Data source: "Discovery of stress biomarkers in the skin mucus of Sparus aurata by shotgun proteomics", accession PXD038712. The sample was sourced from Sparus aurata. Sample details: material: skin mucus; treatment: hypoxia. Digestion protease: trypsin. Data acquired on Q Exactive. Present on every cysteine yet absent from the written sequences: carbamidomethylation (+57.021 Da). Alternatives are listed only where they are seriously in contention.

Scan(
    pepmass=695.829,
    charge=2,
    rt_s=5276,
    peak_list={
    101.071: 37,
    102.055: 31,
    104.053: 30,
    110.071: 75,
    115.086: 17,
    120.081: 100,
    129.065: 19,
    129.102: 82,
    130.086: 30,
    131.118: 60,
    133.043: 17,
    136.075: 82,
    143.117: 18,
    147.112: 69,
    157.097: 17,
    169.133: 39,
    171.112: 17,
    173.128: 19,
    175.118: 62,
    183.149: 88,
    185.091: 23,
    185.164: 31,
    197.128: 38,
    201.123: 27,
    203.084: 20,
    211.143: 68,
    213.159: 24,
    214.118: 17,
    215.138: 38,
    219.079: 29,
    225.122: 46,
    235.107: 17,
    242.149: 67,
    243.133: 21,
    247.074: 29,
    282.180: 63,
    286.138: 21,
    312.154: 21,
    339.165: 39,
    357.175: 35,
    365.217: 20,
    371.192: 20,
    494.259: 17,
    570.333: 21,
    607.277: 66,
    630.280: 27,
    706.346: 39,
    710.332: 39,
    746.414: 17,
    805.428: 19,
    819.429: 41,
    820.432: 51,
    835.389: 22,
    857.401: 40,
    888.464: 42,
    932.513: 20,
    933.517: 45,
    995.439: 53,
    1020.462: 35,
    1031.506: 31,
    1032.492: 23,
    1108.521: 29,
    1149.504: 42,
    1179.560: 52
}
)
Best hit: IQEYFSEEAFK
Confidence: secure, 99%
Mods: none | Chemical formula: C65H91N13O21 | Bonds covered: 8 of 10 | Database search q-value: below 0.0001 | Order not shown by the fragments: I1-Q2, A9-F10
Explained peaks: imm F (120.081); imm Y (136.075); y1-18 (129.102); y1 (147.112); b2 (242.149); b2-17 (225.122); y9 (1149.504); y7 (857.401); y6 (710.332); imm Q (101.071); y8 (1020.462); imm E (102.055); y1-17 (130.086); y10-18(2+) (630.280); y5(2+) (312.154); y3 (365.217); b3 (371.192); y4 (494.259)
Probably mixed in: ELNVLLVGSNSSR, 2+, precursor 694.38. Ions: y1 (175.118); b2 (243.133); b3 (357.175); y6 (607.277); y7 (706.346); y8 (819.429); y9 (932.513)